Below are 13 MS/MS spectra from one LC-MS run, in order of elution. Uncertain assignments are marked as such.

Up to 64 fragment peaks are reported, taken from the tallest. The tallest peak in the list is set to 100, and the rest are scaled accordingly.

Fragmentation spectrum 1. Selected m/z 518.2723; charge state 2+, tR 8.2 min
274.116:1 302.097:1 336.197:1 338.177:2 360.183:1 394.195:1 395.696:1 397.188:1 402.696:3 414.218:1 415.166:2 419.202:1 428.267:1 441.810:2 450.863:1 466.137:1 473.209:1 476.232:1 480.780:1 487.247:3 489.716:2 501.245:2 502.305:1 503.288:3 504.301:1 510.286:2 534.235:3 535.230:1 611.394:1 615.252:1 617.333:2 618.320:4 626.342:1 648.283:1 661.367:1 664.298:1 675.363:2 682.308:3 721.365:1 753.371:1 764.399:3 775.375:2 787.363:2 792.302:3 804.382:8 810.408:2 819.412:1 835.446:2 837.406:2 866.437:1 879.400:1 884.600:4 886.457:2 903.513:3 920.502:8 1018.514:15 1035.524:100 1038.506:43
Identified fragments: 1035.524 (precursor) | 920.502 (y(7)) | 764.399 (y(6)) | 534.235 (b(4)) | 617.333 (y(5)) | 502.305 (y(4)) | 419.202 (b(3)) | 395.696 (b(6) 2+)
Sequences that fit:
1. DRFDAK(+57.02)AR - 30%
2. none of these - 70%

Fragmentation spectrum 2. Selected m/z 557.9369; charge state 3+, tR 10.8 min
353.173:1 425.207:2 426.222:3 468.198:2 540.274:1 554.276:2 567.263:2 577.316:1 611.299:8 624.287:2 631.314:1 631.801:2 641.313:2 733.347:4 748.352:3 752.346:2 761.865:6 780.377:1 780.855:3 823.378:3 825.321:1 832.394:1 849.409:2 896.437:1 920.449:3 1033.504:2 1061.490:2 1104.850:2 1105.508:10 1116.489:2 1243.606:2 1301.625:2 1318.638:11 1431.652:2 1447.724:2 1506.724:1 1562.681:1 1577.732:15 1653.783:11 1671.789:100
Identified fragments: no ion series assigned
Sequences that fit: no confident match

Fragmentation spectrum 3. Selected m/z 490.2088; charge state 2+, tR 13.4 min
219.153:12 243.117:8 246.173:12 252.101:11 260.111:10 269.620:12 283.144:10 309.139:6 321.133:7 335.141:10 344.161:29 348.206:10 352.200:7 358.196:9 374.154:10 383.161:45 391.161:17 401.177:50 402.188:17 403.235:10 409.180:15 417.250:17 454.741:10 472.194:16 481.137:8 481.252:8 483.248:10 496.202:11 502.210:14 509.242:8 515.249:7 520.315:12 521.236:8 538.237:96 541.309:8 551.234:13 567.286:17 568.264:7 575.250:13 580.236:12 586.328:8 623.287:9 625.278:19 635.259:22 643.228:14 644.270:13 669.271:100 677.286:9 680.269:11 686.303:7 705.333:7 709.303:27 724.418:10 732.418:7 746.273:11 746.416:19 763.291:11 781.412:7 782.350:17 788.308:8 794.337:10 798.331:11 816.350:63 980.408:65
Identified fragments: 669.271 (y(6)) | 538.237 (y(5)) | 816.350 (y(7)) | 401.177 (y(4)) | 383.161 (y(4)-H2O) | 344.161 (y(3)) | 269.620 (y(5) 2+) | 798.331 (y(7)-H2O) | 335.141 (y(6) 2+) | 283.144 (a(2))
Sequences that fit:
1. YFMHGTSH - 98%
Modified residues: none
Elemental formula: C44H58N12O12S
Precursor mass error: +1.3 ppm

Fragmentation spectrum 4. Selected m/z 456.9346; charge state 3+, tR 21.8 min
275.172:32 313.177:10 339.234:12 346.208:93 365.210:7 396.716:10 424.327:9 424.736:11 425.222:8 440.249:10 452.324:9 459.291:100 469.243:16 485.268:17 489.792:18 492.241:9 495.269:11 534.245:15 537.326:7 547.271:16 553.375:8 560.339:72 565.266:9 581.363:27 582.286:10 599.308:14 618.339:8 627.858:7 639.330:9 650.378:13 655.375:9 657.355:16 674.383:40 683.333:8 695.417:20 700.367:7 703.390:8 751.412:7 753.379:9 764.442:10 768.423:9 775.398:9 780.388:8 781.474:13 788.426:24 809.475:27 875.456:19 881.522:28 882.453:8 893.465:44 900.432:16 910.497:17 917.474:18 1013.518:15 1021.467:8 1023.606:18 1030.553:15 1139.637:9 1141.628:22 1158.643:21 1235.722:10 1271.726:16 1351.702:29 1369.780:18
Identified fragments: 459.291 (y(5)) | 346.208 (y(4)) | 560.339 (y(6)) | 893.465 (b(8)-NH3) | 674.383 (y(7)) | 275.172 (y(3)) | 581.363 (b(5)) | 788.426 (y(8)) | 1141.628 (y(11)-NH3) | 1158.643 (y(11)) | 695.417 (b(6)) | 917.474 (y(9)) | 910.497 (b(8)) | 485.268 (internal-KIEN) | 1271.726 (y(12)) | 657.355 (y(7)-NH3) | 900.432 (y(9)-NH3) | 1030.553 (y(10)) | 1013.518 (y(10)-NH3) | 339.234 (b(3)) | 396.716 (b(7)-NH3 2+) | 452.324 (b(4)) | 424.327 (a(4)) | 627.858 (y(12)-NH3 2+)
Sequences that fit:
1. PIKIENNTIAGAK - 99%
Modified residues: none
Elemental formula: C60H105N17O19
Precursor mass error: +3.4 ppm
Organism: Flavobacterium johnsoniae

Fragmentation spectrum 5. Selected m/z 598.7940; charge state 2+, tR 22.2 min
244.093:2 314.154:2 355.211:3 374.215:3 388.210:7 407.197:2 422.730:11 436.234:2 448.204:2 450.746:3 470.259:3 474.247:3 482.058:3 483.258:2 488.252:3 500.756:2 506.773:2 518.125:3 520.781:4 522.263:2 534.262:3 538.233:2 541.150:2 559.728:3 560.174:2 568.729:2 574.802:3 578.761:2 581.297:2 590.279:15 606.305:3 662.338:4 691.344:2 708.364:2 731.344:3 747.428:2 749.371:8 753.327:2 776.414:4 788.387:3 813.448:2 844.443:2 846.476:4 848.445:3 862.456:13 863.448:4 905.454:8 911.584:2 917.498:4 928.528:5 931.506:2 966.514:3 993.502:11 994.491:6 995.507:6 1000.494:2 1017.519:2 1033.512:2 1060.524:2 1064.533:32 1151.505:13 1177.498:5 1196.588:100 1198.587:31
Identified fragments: 590.279 (precursor-NH3 2+) | 749.371 (b(7)) | 905.454 (y(9)) | 662.338 (y(6)) | 731.344 (y(7)-H2O) | 848.445 (y(8)) | 448.204 (y(4)) | 1033.512 (y(10))
Sequences that fit:
1. YQGVSLTEN(+0.98)GK - 50%
2. none of these - 50%

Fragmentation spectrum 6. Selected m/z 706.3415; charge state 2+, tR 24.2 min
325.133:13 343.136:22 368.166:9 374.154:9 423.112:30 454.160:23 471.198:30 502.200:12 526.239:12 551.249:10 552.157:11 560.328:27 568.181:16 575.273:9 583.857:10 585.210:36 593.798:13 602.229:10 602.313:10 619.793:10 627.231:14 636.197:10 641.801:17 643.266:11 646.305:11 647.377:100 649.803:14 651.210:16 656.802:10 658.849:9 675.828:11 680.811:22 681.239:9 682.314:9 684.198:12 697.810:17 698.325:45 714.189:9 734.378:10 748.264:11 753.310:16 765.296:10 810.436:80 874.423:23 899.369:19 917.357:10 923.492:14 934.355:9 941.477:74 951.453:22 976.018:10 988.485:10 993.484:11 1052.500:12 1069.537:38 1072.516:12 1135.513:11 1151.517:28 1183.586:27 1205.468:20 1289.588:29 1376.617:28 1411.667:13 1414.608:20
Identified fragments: 647.377 (y(6)) | 810.436 (y(7)) | 941.477 (y(8)) | 1069.537 (y(9)) | 585.210 (b(5)-NH3) | 471.198 (b(4)) | 1183.586 (y(10)) | 454.160 (b(4)-NH3) | 343.136 (b(3)) | 697.810 (precursor-NH3 2+) | 1411.667 (precursor) | 1052.500 (y(9)-NH3) | 748.264 (b(6)-NH3) | 765.296 (b(6)) | 602.229 (b(5)) | 934.355 (b(8)-NH3)
Sequences that fit:
1. NNNQMYSVNSIK - 85%
2. none of these - 15%
Modified residues: none
Elemental formula: C58H94N18O21S
Precursor mass error: +8.7 ppm
Organism: Flavobacterium johnsoniae

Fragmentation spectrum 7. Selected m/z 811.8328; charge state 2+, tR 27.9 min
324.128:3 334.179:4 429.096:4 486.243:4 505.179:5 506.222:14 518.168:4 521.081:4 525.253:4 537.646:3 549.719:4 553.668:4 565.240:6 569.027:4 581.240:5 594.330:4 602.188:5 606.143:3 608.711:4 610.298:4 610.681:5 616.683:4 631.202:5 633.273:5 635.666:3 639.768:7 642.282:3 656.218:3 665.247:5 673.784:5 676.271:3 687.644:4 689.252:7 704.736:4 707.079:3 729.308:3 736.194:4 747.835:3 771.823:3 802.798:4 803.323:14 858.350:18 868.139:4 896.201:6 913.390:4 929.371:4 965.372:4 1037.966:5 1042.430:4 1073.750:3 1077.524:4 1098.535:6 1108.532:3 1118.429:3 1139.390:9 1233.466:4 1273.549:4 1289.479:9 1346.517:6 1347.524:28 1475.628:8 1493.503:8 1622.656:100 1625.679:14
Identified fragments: 1622.656 (precursor) | 858.350 (y(7)) | 506.222 (b(5)) | 803.323 (precursor-NH3 2+) | 1289.479 (y(12)) | 1346.517 (y(13)) | 581.240 (y(5)) | 665.247 (y(13)-NH3 2+) | 1042.430 (b(10)) | 929.371 (y(8)) | 334.179 (b(3)) | 676.271 (b(7)-H2O)
Sequences that fit:
1. YLGGDGMANYSM(+15.99)DGR - 70%
2. none of these - 30%

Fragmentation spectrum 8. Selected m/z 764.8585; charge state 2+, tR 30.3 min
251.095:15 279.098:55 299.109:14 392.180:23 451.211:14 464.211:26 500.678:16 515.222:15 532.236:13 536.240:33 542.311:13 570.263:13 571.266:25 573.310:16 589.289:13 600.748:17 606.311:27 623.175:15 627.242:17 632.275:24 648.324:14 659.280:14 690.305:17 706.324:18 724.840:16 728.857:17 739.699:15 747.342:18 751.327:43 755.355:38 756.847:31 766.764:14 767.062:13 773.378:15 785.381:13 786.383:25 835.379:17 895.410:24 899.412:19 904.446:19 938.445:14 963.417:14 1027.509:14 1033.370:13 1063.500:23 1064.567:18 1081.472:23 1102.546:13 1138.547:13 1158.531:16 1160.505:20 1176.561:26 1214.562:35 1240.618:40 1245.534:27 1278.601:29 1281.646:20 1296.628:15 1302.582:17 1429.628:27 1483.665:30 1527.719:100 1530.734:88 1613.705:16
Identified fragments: 279.098 (b(2)) | 751.327 (b(7)) | 536.240 (b(5)) | 1278.601 (b(13)-NH3) | 606.311 (y(6)) | 1176.561 (b(12)-H2O) | 632.275 (b(6)-H2O) | 392.180 (b(3)) | 1063.500 (y(11)-NH3) | 1081.472 (b(11)) | 963.417 (b(10)-NH3) | 589.289 (y(6)-NH3)
Sequences that fit:
1. DYLGSNTTAGTITTN - 75%
2. none of these - 25%

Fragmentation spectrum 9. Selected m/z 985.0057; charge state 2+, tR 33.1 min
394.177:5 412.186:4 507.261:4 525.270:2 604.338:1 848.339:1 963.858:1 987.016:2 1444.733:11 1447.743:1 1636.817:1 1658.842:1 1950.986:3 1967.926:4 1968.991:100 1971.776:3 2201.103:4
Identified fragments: 1968.991 (precursor) | 1444.733 (y(14)) | 394.177 (b(3)-H2O) | 507.261 (b(4)-H2O) | 412.186 (b(3)) | 525.270 (b(4)) | 1658.842 (y(16))
Sequences that fit:
1. FYTIPVN(+0.98)GGNATEIKDTK - 40%
2. FYTIPVNGGN(+0.98)ATEIKDTK - 15%
3. none of these - 45%
Localization is not certain.

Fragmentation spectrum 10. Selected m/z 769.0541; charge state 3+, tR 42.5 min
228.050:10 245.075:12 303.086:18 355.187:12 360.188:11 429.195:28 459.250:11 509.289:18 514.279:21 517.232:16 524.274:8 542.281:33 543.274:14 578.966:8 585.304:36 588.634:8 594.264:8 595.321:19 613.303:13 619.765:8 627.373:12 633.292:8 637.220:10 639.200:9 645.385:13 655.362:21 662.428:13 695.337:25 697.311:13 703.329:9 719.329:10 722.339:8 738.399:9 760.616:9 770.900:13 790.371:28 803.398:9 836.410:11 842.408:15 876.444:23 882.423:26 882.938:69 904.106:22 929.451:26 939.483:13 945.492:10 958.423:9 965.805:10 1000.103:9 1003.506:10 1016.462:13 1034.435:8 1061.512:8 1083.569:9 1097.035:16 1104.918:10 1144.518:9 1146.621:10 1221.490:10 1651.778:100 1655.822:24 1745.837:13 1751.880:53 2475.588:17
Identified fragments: 542.281 (b(5)) | 790.371 (y(15) 2+) | 429.195 (b(4)) | 882.423 (y(17) 2+) | 929.451 (y(9)) | 695.337 (y(7)) | 655.362 (b(6)) | 509.289 (y(5)) | 842.408 (y(8)) | 1745.837 (y(17)-H2O) | 627.373 (a(6)) | 1003.506 (y(19) 2+) | 524.274 (b(5)-H2O) | 1061.512 (b(10))
Sequences that fit:
1. IADELLAN(+0.98)GYTTISFDAPAHGK - 85%
2. none of these - 15%
Modified residues: deamidation on N8
Elemental formula: C103H157N25O35
Precursor mass error: +5.7 ppm
Organism: Flavobacterium johnsoniae

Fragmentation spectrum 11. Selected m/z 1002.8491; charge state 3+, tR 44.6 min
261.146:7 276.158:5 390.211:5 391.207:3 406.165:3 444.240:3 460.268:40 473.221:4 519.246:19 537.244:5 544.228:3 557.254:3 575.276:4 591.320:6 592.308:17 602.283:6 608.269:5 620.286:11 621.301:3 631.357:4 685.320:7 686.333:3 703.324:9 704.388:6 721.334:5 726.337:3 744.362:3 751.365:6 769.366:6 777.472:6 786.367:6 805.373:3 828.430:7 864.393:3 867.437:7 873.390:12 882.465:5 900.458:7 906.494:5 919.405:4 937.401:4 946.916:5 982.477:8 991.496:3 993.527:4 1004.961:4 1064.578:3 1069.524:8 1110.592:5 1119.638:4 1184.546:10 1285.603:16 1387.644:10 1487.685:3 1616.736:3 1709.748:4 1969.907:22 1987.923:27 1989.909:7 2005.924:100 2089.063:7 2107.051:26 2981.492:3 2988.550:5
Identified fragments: 2107.051 (y(23)) | 900.458 (b(9)) | 2089.063 (y(23)-H2O) | 769.366 (b(8)-H2O) | 882.465 (b(9)-H2O) | 1110.592 (y(24) 2+) | 906.494 (y(9)) | 993.527 (y(10)) | 686.333 (b(7)) | 1064.578 (y(11))
Sequences that fit:
1. VEN(+0.98)GATLTIPAGTTIEGTGGTASYIAVAQGGK - 50%
2. none of these - 50%

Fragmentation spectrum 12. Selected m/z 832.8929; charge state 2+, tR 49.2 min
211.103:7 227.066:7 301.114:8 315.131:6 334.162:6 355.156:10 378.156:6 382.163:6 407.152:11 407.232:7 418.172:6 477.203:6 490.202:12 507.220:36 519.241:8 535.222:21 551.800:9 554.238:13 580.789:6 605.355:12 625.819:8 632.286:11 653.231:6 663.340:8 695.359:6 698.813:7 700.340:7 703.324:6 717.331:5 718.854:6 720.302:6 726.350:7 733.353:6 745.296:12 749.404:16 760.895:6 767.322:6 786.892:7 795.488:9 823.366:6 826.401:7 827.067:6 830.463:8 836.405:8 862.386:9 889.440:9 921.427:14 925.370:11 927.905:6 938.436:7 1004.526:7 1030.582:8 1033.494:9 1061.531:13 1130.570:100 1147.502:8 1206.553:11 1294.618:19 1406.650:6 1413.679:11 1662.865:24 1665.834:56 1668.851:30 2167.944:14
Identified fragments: no ion series assigned
Sequences that fit: unassigned

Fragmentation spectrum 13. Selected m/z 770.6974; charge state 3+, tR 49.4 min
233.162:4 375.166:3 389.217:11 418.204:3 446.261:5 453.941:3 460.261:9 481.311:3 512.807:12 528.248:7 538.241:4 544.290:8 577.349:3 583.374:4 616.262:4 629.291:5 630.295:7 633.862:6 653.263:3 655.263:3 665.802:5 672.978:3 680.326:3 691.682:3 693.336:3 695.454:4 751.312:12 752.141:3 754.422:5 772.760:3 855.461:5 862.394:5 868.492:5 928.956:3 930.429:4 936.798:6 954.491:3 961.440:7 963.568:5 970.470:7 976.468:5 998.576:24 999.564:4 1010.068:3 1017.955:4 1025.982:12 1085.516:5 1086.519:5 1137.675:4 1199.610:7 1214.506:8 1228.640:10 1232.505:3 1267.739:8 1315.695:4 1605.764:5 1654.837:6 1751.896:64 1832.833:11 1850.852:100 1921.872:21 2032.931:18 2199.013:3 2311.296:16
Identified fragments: 1850.852 (y(15)) | 1921.872 (y(16)) | 2032.931 (y(17)-NH3) | 389.217 (b(3)) | 1832.833 (y(15)-H2O) | 460.261 (b(4)) | 528.248 (y(4)) | 961.440 (y(16) 2+) | 970.470 (y(8)) | 855.461 (y(7)) | 1086.519 (y(9) isotope) | 1085.516 (y(9)) | 629.291 (y(5)) | 233.162 (a(2)) | 653.263 (internal-PDYYN)
Sequences that fit:
1. LFQAPDYYNLDDLLTDEHK - 90%
Modified residues: none
Elemental formula: C105H152N24O35
Precursor mass error: -6.4 ppm

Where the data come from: Sample organism: Flavobacterium johnsoniae. Protease for the digest: trypsin. Measurements were performed with timsTOF Pro as the instrument.